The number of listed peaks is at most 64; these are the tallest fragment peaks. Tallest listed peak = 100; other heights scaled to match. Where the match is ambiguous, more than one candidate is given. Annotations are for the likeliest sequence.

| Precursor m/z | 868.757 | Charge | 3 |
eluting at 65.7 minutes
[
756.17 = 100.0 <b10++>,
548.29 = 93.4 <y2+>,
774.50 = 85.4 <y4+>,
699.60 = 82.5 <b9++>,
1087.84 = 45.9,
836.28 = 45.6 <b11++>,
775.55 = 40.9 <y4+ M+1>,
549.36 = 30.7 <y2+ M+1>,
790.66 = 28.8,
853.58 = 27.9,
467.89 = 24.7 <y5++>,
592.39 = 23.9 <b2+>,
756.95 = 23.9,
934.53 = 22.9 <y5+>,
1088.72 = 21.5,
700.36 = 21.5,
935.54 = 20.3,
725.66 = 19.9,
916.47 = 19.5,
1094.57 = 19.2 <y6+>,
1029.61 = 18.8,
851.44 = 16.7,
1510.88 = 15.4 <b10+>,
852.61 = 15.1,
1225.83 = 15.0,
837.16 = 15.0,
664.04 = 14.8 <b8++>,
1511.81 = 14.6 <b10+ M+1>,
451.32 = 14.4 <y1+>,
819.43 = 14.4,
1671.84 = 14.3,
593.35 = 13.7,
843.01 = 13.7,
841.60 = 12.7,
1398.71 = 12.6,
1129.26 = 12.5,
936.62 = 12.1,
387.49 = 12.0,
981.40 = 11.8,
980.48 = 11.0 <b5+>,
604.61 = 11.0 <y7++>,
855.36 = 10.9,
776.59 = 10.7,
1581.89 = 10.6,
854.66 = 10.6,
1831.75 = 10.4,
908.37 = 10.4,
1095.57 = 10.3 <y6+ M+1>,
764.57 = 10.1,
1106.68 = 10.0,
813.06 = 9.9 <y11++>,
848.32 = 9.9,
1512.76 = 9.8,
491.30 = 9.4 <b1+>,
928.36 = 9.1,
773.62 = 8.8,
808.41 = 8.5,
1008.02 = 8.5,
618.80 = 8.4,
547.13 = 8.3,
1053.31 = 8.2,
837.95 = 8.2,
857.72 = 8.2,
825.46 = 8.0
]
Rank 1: (tmtpro)-WTPYQGC(cam)EALC(cam)C(cam)PEPK(tmtpro), high
Modifications: a TMTpro tag on the N-terminus, carbamidomethylation on C7, carbamidomethylation on C11, carbamidomethylation on C12 and a TMTpro tag on K16 | Chemical formula: C102[13C]14H176N24[15N]4O33S3 | Calculated monoisotopic mass: 2603.2468 Da | Explained intensity: 52% | From protein: C4b-binding protein alpha chain (C4BPA, P04003) | Protein positions: 354-369 | Species: Homo sapiens | Stretches of unproven order: P3-Q5, G6-E8, P13-E14

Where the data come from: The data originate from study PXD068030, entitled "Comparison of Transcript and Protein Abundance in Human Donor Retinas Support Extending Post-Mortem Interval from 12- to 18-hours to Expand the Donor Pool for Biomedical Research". The specimen is from Homo sapiens. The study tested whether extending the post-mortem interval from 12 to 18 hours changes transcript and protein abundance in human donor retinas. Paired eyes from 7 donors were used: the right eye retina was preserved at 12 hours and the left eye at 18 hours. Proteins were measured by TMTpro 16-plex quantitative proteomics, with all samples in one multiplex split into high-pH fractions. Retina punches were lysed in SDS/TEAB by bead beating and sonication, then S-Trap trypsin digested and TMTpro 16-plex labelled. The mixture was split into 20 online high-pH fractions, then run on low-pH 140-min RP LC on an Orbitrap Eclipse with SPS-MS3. The protein sample was treated with trypsin for digestion. MS2 spectra: CID, acquired on Orbitrap Eclipse. Fragment m/z values are accurate only to about 0.5.